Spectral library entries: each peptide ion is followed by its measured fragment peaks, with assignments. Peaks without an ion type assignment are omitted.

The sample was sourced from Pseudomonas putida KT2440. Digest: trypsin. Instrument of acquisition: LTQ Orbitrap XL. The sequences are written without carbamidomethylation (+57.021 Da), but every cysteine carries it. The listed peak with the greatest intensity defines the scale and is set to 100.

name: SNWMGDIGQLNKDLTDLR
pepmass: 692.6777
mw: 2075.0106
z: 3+
peakList:
- [159.091, 100, "imm. W"]
- [175.118, 21, "y1"]
- [202.082, 39, "b2"]
- [288.202, 97, "y2"]
- [371.132, 7, "b3-NH3"]
- [388.160, 23, "b3"]
- [636.846, 16, "y11²⁺"]
- [732.393, 4, "y6"]
- [779.412, 82, "y14²⁺"]
- [844.935, 50, "y15²⁺"]
- [937.974, 18, "y16²⁺"]
- [974.526, 9, "y8"]
- [1087.602, 7, "y9"]
Certainty: 99%

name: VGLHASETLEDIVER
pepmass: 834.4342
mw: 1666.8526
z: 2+
peakList:
- [175.119, 17, "y1"]
- [209.103, 21, "internal HA"]
- [379.247, 29, "a4"]
- [407.240, 44, "b4"]
- [450.284, 15, "a5"]
- [478.275, 47, "b5"]
- [516.314, 24, "y4"]
- [699.846, 80, "y12²⁺"]
- [825.420, 24, "precursor-H2O²⁺"]
- [974.509, 18, "y8"]
- [1103.565, 14, "y9"]
- [1190.589, 100, "y10"]
- [1261.624, 100, "y11"]
Certainty: 99%